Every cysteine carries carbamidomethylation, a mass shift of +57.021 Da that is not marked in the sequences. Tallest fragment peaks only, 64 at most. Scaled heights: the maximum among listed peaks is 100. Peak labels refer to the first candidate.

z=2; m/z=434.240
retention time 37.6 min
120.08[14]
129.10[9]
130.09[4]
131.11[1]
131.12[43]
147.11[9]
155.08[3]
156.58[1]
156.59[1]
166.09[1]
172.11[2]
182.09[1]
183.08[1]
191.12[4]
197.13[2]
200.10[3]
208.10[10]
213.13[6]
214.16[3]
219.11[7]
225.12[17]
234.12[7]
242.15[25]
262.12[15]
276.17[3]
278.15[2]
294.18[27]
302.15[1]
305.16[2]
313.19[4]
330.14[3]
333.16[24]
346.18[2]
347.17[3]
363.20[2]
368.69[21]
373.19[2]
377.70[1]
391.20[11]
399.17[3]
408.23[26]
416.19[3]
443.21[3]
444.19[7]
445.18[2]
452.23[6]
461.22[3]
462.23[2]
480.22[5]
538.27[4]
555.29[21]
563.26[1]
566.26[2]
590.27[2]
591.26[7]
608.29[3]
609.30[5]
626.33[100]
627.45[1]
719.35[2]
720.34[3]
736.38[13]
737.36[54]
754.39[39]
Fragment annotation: 147.11 [y(1)] | 294.18 [y(2)] | 408.23 [y(3)] | 555.29 [y(4)] | 278.15 [y(4)^2] | 626.33 [y(5)] | 754.39 [y(6)] | 377.70 [y(6)^2] | 242.15 [b(2)] | 313.19 [b(3)] | 129.10 [y(1)-18] | 130.09 [y(1)-17] | 276.17 [y(2)-18] | 391.20 [y(3)-17] | 538.27 [y(4)-17] | 609.30 [y(5)-17] | 737.36 [y(6)-17] | 225.12 [b(2)-17] | 214.16 [a(2)] | 172.11 [int. QA-28] | 191.12 [int. AF-28] | 200.10 [int. QA] | 219.11 [int. AF] | 234.12 [int. FN-28] | 262.12 [int. FN] | 333.16 [int. AFN] | 347.17 [int. QAF] | 461.22 [int. QAFN] | 480.22 [int. AFNF] | 120.08 [immonium F]
Assignment: IQAFNFK - 99%
Modifications: none; Monoisotopic mass: 866.4650 Da; Matched intensity: 73%; Bond coverage: 6 of 6; Organism: Danio rerio; Observed mass: 866.465 Da; Residues whose order the peaks leave open: none

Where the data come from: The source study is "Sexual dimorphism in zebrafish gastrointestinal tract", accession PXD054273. The sample was obtained from Danio rerio. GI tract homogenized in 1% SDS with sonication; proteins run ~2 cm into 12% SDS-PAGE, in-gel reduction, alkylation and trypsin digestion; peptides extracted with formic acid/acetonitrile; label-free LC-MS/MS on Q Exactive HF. Sample details: material: gastrointestinal tract. Proteolysis was carried out with trypsin. Instrument and fragmentation method: Q Exactive HF, HCD.